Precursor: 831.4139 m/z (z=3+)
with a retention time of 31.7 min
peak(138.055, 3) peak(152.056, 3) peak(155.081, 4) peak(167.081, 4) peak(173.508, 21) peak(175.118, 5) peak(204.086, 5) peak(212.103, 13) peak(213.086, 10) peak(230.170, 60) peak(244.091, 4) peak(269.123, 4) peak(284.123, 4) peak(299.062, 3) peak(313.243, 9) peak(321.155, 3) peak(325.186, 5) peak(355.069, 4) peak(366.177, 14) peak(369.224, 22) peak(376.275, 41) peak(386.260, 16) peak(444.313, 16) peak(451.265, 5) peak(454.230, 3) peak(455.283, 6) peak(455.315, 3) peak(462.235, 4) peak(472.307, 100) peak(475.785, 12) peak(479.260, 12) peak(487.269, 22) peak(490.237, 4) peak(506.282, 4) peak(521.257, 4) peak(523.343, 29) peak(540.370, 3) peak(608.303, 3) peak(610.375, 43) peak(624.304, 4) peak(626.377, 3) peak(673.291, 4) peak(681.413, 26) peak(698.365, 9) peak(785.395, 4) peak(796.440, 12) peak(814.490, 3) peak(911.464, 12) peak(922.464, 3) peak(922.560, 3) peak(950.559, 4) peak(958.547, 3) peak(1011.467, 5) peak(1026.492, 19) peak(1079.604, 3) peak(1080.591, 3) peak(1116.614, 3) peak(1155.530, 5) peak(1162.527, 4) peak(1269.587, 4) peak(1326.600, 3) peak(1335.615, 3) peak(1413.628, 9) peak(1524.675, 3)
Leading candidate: NK[TMT6plex]PGPNIESGNEDDDASFK[TMT6plex] (confident)
Chemical formula: C100[13C]8H168N26[15N]2O39; Monoisotopic mass: 2491.2233 Da; Error: -1.4 ppm; Intensity explained: 70%; Bond coverage: 14 of 18; Protein match: Eukaryotic translation initiation factor 5B (EIF5B, O60841); Position in protein: 206-224; Organism: Homo sapiens; Residues whose order the peaks leave open: N1-K2, P3-G4, P5-I7
Marked peaks: int PG (155.081); int PN (212.103); tag ion (230.170); int NE (244.091); int GPN (269.123); int PNI (325.186); int PGPN (366.177); y1 (376.275); a2 (444.313); int PNIE (454.230); b2-NH3 (455.283); int K[TMT6plex]P (455.315); b2 (472.307); b7^2 (475.785); int PGPNI (479.260); y2 (523.343); int PGPNIE (608.303); y3 (610.375); b4 (626.377); y4 (681.413); y5 (796.440); y6 (911.464); a7 (922.560); b7 (950.559); y7 (1026.492); b8 (1079.604); y8 (1155.530); y9 (1269.587); y10 (1326.600); y11 (1413.628); y12-H2O (1524.675)

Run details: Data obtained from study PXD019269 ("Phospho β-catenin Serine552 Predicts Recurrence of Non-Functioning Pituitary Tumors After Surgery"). Origin (species): Homo sapiens. Conditions of this sample: material: pituitary tumour tissue; clinical group: non-functioning pituitary tumour; extract: TiO2 phosphopeptide enrichment; tmt channels: non-invasive/non-recurrent (126), invasive (127, 129), recurrent (130); fraction: bRPLC fraction 10. Enzymatic digestion was performed using trypsin. Run on LTQ Orbitrap, fragmented with HCD.